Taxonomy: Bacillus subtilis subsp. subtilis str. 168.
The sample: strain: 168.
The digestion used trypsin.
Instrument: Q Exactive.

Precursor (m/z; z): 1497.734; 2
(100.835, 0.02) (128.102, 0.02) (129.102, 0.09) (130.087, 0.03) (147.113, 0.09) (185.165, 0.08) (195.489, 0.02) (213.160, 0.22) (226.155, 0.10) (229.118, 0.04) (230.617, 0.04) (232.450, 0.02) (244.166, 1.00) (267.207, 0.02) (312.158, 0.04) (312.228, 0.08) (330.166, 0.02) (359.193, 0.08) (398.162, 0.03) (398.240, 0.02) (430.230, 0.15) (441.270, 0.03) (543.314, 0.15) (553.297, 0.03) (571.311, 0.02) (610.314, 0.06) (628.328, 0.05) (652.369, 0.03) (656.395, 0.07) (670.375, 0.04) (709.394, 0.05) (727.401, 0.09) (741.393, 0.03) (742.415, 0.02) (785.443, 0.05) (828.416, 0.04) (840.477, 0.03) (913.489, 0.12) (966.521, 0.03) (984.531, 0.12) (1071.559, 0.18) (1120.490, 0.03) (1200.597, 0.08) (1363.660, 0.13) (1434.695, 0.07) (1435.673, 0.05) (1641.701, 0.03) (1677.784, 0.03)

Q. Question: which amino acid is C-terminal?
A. Lysine [K].

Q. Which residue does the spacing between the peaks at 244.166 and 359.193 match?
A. Here the gap is 115.027, a match for aspartate (D) with its residue mass of 115.027.

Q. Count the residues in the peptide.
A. Residue count: 30.

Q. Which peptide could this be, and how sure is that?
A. VLVETGAGLGSGFENEAYESAGAEIIADPK
Match confidence: 0.99
Lower-ranked matches: nothing close

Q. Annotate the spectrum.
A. 129.102 [y1-H2O] | 130.087 [y1-NH3] | 147.113 [y1] | 185.165 [a2] | 213.160 [b2] | 226.155 [y2-H2O] | 229.118 [int(VE)] | 244.166 [y2] | 312.228 [b3] | 330.166 [int(VET)] | 359.193 [y3] | 430.230 [y4] | 441.270 [b4] | 543.314 [y5] | 652.369 [b7-H2O] | 656.395 [y6] | 670.375 [b7] | 709.394 [b8-H2O] | 727.401 [b8] | 785.443 [y7] | 840.477 [b9] | 913.489 [y9] | 966.521 [b11-H2O] | 984.531 [b11] | 1071.559 [y11] | 1200.597 [y12] | 1363.660 [y13] | 1434.695 [y14] | 1677.784 [y16]

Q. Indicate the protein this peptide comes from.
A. Alanine dehydrogenase (ald, Q08352), residues 33 to 62.

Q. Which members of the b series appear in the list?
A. b2, b3, b4, b7, b8, b9 and b11.

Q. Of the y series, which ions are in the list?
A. y1, y2, y3, y4, y5, y6, y7, y9, y11, y12, y13, y14 and y16.

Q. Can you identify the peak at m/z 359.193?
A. The identity of the m/z 359.193 peak is y3: the last 3 residues (DPK), charge 1+.